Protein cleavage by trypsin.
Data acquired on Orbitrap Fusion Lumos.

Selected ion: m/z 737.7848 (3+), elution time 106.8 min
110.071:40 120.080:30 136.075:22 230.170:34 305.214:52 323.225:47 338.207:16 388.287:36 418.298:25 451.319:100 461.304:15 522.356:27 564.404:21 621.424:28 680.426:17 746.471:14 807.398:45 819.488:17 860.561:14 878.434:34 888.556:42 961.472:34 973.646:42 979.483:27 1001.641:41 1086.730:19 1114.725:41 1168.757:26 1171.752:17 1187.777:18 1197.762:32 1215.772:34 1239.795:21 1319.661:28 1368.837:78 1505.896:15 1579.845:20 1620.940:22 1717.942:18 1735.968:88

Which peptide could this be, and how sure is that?
(+304.21)-RIVSQLLTLM(+15.99)DGLK(+304.21) (high, 99%)

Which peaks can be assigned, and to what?
451.32 y1 +K(+304.21) | 564.40 y2 +L | 621.42 y3 +G | 888.56 b5 | 1001.64 b6 +L | 1114.73 b7 +L | 1215.77 b8 +T | 819.49 y5-CH4SO | 1197.76 b8-H2O | 860.56 a5 | 973.65 a6 | 1086.73 a7 | 1187.78 a8 | 305.21 whole tag

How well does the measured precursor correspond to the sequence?
theoretical_mz=737.7845; error=+0.4 ppm.

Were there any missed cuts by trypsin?
Yes, 1: after R1.

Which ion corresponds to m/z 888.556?
The ion b5 gives the peak at m/z 888.556; it corresponds to the first 5 residues (RIVSQ), charge 1+.

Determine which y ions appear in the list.
y1, y2 and y3.